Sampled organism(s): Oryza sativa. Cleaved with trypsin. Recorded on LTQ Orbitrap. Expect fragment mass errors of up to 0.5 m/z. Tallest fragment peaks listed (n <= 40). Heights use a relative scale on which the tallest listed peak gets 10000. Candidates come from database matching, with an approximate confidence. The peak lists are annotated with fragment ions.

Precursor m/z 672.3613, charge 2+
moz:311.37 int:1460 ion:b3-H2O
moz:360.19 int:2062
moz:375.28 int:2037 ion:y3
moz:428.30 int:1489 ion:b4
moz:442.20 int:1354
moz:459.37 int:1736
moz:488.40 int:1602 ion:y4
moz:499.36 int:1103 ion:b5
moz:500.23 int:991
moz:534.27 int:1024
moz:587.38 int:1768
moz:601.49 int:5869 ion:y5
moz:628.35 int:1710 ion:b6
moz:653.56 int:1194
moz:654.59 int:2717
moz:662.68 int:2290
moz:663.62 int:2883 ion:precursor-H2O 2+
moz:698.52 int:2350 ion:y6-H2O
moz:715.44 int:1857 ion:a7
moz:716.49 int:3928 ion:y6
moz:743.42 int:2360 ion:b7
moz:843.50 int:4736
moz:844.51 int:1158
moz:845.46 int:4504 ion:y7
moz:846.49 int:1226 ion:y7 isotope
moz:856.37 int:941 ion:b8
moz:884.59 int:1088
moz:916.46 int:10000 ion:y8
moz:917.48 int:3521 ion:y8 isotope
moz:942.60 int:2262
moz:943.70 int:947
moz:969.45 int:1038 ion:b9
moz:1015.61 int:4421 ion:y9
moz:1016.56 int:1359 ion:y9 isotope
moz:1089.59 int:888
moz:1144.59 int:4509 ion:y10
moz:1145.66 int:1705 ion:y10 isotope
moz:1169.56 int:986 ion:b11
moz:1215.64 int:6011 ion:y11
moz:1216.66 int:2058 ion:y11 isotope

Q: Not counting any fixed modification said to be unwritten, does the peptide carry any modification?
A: None.

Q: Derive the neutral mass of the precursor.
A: Computed: 1342.708 Da. Method: (m/z − 1.00728) × 2.

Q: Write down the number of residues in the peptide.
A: Residues: 12.

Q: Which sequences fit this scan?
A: KAEVAEDLIAER
ID confidence: confident

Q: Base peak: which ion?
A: That's y8 at m/z 916.46, in other words the last 8 residues (AEDLIAER), charge 1+.

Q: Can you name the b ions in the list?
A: b4, b5, b6, b7, b8, b9 and b11.

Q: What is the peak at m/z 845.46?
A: m/z 845.46: y7, the last 7 residues (EDLIAER), charge 1+.